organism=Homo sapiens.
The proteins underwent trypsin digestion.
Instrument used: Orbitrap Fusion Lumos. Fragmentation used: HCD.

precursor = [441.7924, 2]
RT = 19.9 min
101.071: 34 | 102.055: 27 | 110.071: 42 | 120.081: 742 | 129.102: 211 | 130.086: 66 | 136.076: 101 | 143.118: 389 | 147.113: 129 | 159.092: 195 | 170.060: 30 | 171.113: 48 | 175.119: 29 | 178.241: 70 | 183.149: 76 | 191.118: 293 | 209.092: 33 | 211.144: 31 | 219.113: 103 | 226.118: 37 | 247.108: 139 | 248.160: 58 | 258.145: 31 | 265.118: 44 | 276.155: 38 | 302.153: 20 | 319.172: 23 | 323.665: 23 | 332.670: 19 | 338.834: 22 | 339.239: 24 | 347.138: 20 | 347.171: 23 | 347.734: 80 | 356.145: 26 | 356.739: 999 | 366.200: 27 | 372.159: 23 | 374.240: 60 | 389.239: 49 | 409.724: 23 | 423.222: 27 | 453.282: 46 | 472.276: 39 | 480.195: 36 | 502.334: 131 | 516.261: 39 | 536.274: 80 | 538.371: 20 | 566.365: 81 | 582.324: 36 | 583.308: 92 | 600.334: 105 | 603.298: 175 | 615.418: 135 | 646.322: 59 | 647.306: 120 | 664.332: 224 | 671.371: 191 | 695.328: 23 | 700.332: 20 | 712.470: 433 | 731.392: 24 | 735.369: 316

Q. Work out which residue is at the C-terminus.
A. K (lysine).

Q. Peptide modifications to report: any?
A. Nope.

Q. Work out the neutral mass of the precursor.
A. 881.570 Da, from (m/z − 1.00728) × 2.

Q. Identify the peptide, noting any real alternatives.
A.
* GIPLKNIK	98%

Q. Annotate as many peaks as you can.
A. 147.113 -> y1 | 374.240 -> y3 | 502.334 -> y4 | 615.418 -> y5 | 712.470 -> y6 | 356.739 -> y6²⁺ | 171.113 -> b2 | 129.102 -> y1-H2O | 130.086 -> y1-NH3 | 143.118 -> a2 | 339.239 -> internal-PLK | 453.282 -> internal-PLKN | 566.365 -> internal-PLKNI
Another precursor seems to contribute: FAQM(ox)LEK (2+, m/z 441.72): 219.113 -> b2 | 276.155 -> y2 | 347.171 -> b3 | 389.239 -> y3 | 536.274 -> y4 | 664.332 -> y5 | 735.369 -> y6